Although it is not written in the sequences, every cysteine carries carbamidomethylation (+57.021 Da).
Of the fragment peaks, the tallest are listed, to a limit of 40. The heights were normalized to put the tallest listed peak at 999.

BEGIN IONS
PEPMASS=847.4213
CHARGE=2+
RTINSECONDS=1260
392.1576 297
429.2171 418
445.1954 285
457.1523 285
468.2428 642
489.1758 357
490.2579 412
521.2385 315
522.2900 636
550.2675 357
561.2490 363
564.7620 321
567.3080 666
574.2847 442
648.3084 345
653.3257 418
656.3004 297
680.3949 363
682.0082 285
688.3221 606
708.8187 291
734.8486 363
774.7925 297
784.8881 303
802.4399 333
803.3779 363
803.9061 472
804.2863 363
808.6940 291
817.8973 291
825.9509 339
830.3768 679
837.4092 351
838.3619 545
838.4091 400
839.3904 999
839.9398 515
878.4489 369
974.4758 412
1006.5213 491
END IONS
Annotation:
468.2428: y(4)
567.3080: y(5)
680.3949: y(6)
1006.5213: y(9)
574.2847: b(5)
688.3221: b(6)
648.3084: b(12)-18(2+)
838.4091: parent-18(2+)
Match: KTSQENPNDIVSAYK
P(correct): 90%
PTMs: none
Elemental formula: C72H116N20O27
Mass error: -2.3 ppm
Explained intensity: 24%
Bond coverage: 5 of 14
Precursor neutral mass: 1692.828 Da
Order not fixed by the main ion series: K1-E5, P7-D9, S12-K15

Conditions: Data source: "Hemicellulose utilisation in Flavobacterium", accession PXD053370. Species: Flavobacterium sp. F52. Protein digestion was performed with trypsin. Instrument | Orbitrap Fusion.